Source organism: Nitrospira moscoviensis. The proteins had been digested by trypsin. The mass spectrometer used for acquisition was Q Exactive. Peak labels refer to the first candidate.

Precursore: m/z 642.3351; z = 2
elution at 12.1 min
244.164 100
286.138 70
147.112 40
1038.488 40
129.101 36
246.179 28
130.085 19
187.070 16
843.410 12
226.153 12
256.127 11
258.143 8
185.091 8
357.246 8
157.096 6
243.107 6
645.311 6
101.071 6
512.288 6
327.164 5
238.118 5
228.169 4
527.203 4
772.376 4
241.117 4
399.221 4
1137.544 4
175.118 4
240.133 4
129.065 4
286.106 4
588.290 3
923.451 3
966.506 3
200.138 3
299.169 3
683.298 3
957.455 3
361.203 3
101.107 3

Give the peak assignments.
147.112 y(1)+, 246.179 y(2)+, 361.203 y(3)+, 772.376 y(7)+, 129.065 b(2)+, 243.107 b(3)+, 512.288 b(5)+, 923.451 b(9)+, 1038.488 b(10)+, 1137.544 b(11)+, 129.101 y(1)-H2O+, 130.085 y(1)-NH3+, 228.169 y(2)-H2O+, 101.071 a(2)+, 299.169 int ANI, 527.203 int PQGED, 101.107 K immonium

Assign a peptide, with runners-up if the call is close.
  GANIRPQGEDVK | 99%

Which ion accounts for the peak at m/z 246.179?
The identity of the m/z 246.179 peak is y(2)+: the last 2 residues (VK), charge 1+.